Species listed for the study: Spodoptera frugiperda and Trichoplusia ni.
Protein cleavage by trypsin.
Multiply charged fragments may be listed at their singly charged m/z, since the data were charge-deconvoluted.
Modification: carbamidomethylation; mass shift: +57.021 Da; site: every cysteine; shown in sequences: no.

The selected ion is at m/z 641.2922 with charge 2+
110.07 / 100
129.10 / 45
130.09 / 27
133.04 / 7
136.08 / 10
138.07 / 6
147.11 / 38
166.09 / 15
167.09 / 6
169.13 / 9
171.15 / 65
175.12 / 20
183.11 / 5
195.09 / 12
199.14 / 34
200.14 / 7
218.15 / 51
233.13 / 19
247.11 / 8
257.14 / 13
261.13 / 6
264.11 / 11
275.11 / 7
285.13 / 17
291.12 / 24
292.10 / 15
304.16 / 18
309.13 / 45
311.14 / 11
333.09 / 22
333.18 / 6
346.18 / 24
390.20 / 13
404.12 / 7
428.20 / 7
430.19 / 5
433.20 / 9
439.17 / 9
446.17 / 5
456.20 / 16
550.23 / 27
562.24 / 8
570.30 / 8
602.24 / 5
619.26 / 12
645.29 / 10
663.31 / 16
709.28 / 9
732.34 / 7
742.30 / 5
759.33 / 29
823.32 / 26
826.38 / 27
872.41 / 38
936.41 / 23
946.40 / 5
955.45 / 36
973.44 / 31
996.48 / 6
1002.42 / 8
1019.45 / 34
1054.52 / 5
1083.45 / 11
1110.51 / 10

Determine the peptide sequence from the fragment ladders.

The precursor at m/z 641.2922, charge 2+, has a neutral mass of 1280.570 Da.

In the y series, reading runs from the C-terminus and begins at water plus a proton (19.018):
y1 147.11: +128.09 = K
y2 218.15: +71.04 = A
y3 333.18: +115.03 = D
y4 390.20: +57.02 = G
y5 550.23: +160.03 = C(+57.02)
y6 663.31: +113.08 = L/I
y7 826.38: +163.07 = Y
y8 973.44: +147.06 = F
y9 1110.51: +137.07 = H
Step from the last y ion to MH+: 171.07 = possibly G + N

b ladder, read from the N-terminal end, beginning with a proton (1.007):
b? 309.13: +308.12 = a gap that this step does not resolve
b? 456.20: +147.07 = F
b? 619.26: +163.06 = Y
b? 732.34: +113.08 = L/I

These singly charged ions give only part of the sequence: [171.07 Da]HFYLCGDAK. Each L may be isoleucine.

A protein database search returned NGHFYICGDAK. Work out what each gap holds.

171.07: NG, 171.064 by calculation
The peptide's calculated mass is 1280.561 Da.

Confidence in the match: probable, 90%
Peak assignments: 110.07 is imm. H | 129.10 is y1-H2O | 130.09 is y1-NH3 | 133.04 is imm. C(cam) | 136.08 is imm. Y | 147.11 is y1 | 167.09 is int. GH-CO | 195.09 is int. GH | 200.14 is y2-H2O | 218.15 is y2 | 257.14 is int. HF-CO | 285.13 is int. HF | 291.12 is b3-H2O | 292.10 is b3-NH3 | 309.13 is b3 | 311.14 is int. FY | 333.09 is int. CGD | 333.18 is y3 | 390.20 is y4 | 404.12 is int. CGDA | 428.20 is a4 | 439.17 is b4-NH3 | 446.17 is int. ICGD | 456.20 is b4 | 550.23 is y5 | 602.24 is b5-NH3 | 619.26 is b5 | 663.31 is y6 | 732.34 is b6 | 826.38 is y7 | 973.44 is y8 | 1110.51 is y9